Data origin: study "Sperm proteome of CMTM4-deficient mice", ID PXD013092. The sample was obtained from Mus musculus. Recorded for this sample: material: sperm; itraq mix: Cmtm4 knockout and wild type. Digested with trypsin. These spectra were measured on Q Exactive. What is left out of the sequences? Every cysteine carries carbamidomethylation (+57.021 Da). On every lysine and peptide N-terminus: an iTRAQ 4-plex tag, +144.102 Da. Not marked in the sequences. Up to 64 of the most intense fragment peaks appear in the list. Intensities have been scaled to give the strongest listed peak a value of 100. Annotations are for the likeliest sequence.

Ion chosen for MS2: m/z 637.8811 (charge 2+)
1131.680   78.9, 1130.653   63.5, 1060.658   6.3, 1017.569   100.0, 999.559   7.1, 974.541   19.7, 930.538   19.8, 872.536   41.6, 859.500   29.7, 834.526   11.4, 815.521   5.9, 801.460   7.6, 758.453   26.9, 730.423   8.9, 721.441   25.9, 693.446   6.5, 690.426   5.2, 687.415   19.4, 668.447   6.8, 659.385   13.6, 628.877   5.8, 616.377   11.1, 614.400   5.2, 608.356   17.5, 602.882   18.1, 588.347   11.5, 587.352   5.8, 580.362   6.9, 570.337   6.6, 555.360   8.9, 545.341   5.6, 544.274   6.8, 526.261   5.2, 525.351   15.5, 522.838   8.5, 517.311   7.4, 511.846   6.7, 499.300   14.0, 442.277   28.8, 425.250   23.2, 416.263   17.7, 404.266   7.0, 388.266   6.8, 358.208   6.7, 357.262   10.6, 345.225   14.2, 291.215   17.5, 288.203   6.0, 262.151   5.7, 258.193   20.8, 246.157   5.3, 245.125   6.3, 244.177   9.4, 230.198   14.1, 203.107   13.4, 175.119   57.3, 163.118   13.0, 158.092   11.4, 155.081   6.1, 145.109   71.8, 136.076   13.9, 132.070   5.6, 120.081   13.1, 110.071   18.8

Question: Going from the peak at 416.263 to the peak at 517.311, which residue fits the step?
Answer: The gap amounts to 101.048; the matching residue is threonine (T) at residue mass 101.048.

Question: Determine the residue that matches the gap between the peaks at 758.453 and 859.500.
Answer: Between the peaks lies a gap of 101.047, matching threonine (T), for which the residue mass is 101.048.

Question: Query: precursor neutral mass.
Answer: 1273.748 Da, where the mass equals 2 times (m/z − 1.00728).

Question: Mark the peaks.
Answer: y11+ 1017.569 | cleaved tag 145.109 | y1+ 175.119 | y9+ 859.500 | y8+ 758.453 | b1+ 258.193 | y10+ 930.538 | y7+ 687.415 | b3+ 416.263 | b2+ 345.225 | a1+ 230.198 | b4-H2O+ 499.300 | b6+ 659.385 | b5+ 588.347 | y1-NH3+ 158.092 | y6+ 616.377 | b7+ 730.423 | b8+ 801.460 | b4+ 517.311 | y11-H2O+ 999.559 | a3+ 388.266 | y3-NH3+ 358.208 | b5-H2O+ 570.337 | y2-NH3+ 245.125 | precursor-H2O++ 628.877 | y2+ 262.151 | y5+ 545.341

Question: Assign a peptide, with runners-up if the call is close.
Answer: ISATAAAAVLSR
Certainty: 99%

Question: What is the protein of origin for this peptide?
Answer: Transcriptional repressor p66 alpha (Gatad2a, Q8CHY6), residues 400 to 411.

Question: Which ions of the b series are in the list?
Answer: b1, b2, b3, b4, b5, b6, b7 and b8.